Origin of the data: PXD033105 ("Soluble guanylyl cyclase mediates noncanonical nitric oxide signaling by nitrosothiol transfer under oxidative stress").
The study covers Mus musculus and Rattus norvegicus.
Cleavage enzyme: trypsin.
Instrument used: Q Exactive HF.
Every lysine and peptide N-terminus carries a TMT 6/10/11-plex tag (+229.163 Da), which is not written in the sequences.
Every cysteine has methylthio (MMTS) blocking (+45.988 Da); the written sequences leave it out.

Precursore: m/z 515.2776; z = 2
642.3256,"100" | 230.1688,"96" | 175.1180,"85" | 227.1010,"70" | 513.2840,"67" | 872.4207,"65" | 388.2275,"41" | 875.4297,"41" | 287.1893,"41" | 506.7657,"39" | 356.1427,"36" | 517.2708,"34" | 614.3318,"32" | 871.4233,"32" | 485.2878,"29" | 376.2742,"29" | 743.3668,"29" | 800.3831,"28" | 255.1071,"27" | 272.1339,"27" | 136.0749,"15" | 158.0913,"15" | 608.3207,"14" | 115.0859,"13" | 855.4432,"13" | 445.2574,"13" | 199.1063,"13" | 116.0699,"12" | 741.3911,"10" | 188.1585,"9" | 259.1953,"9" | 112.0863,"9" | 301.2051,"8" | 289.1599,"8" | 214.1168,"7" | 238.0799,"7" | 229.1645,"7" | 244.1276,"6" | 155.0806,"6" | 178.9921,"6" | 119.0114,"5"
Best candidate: GPEEVNR
Confidence in the match: 98%
Modifications: only the fixed ones
Matched intensity: 70%
Bond coverage: 5 of 6
Precursor neutral mass: 1028.541 Da
Residues the ladder does not order: P2-E3
Ion assignments: 642.3256 = b4; 230.1688 = whole tag; 175.1180 = y1; 227.1010 = internal PE; 513.2840 = b3; 388.2275 = y3; 287.1893 = b1; 506.7657 = parent-NH3 2+; 356.1427 = internal PEE; 517.2708 = y4; 614.3318 = a4; 485.2878 = a3; 743.3668 = y6; 272.1339 = y2-NH3; 158.0913 = y1-NH3; 855.4432 = b6; 199.1063 = internal PE-CO; 741.3911 = b5; 259.1953 = a1; 112.0863 = immonium R-NH3; 289.1599 = y2; 214.1168 = internal VN